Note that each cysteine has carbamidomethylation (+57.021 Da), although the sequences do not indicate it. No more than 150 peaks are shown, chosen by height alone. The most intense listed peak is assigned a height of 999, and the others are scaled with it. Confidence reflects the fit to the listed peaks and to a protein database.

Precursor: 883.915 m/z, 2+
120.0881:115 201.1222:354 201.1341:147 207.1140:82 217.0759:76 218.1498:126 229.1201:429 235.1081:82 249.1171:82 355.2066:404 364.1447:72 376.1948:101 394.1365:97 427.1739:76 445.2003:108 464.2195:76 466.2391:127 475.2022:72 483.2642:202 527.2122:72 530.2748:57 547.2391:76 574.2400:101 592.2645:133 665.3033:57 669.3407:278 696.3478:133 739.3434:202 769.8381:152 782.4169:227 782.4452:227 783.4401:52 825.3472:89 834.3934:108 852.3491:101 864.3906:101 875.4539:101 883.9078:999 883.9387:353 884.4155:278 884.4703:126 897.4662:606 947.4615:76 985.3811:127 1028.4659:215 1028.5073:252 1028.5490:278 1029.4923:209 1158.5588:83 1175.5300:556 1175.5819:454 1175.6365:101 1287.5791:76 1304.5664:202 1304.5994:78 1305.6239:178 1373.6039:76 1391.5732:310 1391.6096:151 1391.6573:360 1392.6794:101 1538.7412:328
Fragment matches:
- y2, 218.1498
- y3, 355.2066
- y4, 483.2642
- y5, 669.3407
- y6, 782.4169
- y7, 897.4662
- y8, 1028.5073
- y9, 1175.5819
- y10, 1304.5994
- y11, 1391.6573
- y12, 1538.7412
- y13 2+, 834.3934
- b2, 229.1201
- b3, 376.1948
- b5, 592.2645
- b6, 739.3434
- b8, 985.3811
- y4-NH3, 466.2391
- y9-NH3, 1158.5588
- y10-NH3, 1287.5791
- y11-H2O, 1373.6039
- b4-H2O, 445.2003
- b5-H2O, 574.2400
- b7-H2O, 852.3491
- a2, 201.1222
- internal-FS-CO, 207.1140
- internal-FS, 235.1081
Call: VEFSEFMDLWQHAK (near certain)
Modified residues: none | Elemental formula: C82H115N19O23S | Theoretical neutral mass: 1765.8134 Da | Matched intensity: 48% | Backbone bonds with an ion: 12 of 13 | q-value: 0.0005 | Precursor neutral mass: 1765.815 Da | Residues whose order the peaks leave open: A13-K14

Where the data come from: Taxon: Opisthorchis viverrini. Conditions of this sample: material: extracellular vesicles pelleting at 15,000 g (microvesicles); extract: EV cargo (luminal) proteins. Digestion: trypsin. Acquisition instrument: TripleTOF 6600.